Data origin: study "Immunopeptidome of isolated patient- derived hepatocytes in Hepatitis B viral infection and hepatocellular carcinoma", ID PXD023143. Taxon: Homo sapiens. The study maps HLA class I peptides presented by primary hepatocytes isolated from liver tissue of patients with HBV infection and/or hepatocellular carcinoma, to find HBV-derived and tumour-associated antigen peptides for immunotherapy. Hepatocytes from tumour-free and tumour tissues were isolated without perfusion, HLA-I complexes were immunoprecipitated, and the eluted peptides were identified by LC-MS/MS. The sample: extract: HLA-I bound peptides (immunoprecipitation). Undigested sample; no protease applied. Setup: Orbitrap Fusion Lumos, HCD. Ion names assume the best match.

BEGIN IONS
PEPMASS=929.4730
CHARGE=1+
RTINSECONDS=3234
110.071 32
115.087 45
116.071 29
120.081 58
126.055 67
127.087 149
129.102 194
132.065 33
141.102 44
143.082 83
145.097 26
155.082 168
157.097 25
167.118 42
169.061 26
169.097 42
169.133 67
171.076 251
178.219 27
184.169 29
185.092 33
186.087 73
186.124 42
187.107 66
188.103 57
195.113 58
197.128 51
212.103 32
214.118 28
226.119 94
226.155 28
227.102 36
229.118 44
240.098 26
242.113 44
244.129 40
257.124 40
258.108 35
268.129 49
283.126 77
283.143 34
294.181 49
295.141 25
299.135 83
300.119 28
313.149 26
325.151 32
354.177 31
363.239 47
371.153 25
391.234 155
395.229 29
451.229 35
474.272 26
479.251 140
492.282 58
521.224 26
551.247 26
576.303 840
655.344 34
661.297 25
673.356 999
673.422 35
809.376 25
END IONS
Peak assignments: 283.126 (y2) | 479.251 (y4) | 576.303 (y5) | 673.356 (y6) | 186.087 (b2) | 257.124 (b3) | 354.177 (b4) | 451.229 (b5) | 655.344 (y6-18) | 115.087 (internal-AA-28) | 141.102 (internal-AP-28) | 143.082 (internal-AA) | 167.118 (internal-PP-28) | 169.097 (internal-AP) | 169.133 (internal-PV-28) | 195.113 (internal-PP) | 197.128 (internal-PV) | 294.181 (internal-PPV) | 391.234 (internal-PPPV) | 395.229 (internal-PPVT) | 492.282 (internal-PPPVT)
Candidate: NAAPPPVTY
Certainty: 99%
Molecular formula: C43H64N10O13; Monoisotopic mass: 928.4654 Da; Share of listed intensity explained: 57%